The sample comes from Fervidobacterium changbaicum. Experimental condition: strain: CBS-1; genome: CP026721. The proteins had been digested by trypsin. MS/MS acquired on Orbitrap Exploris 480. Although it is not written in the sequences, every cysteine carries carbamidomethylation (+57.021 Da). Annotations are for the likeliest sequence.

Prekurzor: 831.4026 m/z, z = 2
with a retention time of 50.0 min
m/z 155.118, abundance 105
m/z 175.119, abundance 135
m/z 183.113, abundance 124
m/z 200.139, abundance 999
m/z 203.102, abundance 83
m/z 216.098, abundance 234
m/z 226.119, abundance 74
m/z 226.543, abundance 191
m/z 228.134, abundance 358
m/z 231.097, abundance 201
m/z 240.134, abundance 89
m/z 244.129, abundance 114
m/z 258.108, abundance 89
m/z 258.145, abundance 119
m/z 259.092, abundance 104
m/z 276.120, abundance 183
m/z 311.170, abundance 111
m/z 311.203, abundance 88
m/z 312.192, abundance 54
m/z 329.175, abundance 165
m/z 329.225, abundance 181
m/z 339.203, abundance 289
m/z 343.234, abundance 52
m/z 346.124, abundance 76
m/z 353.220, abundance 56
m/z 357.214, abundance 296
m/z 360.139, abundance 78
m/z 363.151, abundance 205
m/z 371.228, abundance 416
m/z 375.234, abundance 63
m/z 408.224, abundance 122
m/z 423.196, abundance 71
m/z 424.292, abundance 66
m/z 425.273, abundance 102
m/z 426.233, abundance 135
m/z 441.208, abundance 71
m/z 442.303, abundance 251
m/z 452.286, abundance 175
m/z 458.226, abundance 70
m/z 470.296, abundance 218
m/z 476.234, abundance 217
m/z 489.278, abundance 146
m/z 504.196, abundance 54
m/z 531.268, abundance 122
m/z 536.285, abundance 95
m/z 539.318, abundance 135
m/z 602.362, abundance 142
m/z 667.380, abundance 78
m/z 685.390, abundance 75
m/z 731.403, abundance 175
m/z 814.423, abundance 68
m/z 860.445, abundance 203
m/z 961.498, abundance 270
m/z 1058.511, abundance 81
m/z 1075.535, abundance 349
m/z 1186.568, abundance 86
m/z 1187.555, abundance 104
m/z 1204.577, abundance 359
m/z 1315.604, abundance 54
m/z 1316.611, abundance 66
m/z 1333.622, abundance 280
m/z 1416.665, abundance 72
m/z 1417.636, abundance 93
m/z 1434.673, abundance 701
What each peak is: {"175.119": "y1 +R", "375.234": "y3 +SL", "489.278": "y4 +N", "602.362": "y5 +I", "731.403": "y6 +E", "860.445": "y7 +E", "961.498": "y8 +T", "1075.535": "y9 +N", "1204.577": "y10 +E", "1333.622": "y11 +E", "1434.673": "y12 +T", "228.134": "b2 +NI", "458.226": "b4 +TE", "1058.511": "y9-NH3", "1186.568": "y10-H2O", "1187.555": "y10-NH3", "1315.604": "y11-H2O", "1416.665": "y12-H2O", "1417.636": "y12-NH3", "311.170": "b3-H2O", "200.139": "a2", "203.102": "internal TE-CO", "216.098": "internal NT", "231.097": "internal TE", "259.092": "internal EE", "360.139": "internal TEE", "1316.611": "y11-H2O 13C"}
Hits:
1) NITEENTEEINSLR (very high)
PTMs: none; Molecular formula: C67H112N20O29; Share of listed intensity explained: 53%; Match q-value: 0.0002; Order taken from the database: N1-I2, S12-L13